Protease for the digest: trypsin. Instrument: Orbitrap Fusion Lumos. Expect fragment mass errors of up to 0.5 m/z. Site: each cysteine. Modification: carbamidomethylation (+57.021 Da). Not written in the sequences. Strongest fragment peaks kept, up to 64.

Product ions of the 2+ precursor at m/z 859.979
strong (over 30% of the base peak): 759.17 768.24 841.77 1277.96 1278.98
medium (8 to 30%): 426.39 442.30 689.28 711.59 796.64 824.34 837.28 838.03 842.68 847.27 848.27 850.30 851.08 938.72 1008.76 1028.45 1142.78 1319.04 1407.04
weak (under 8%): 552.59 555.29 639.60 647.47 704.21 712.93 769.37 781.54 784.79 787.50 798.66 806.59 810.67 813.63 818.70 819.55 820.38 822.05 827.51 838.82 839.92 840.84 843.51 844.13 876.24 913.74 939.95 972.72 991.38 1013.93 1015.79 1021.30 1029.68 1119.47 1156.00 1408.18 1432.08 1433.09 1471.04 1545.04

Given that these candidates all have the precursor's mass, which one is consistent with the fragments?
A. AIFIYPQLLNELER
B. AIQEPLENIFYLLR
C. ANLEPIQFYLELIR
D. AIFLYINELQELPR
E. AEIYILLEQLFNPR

AIQEPLENIFYLLR (B).

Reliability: 0.99
Assignments: {"711.59": "y5+", "938.72": "y7+", "1277.96": "y10+", "639.60": "y10++", "1407.04": "y11+", "704.21": "y11++", "768.24": "y12++", "442.30": "b4+", "781.54": "b7+", "1008.76": "b9+", "1319.04": "b11+", "1432.08": "b12+", "1545.04": "b13+", "806.59": "y6-H2O+", "759.17": "y12-H2O++", "1278.98": "y10+ isotope", "1408.18": "y11+ isotope", "1433.09": "b12+ isotope"}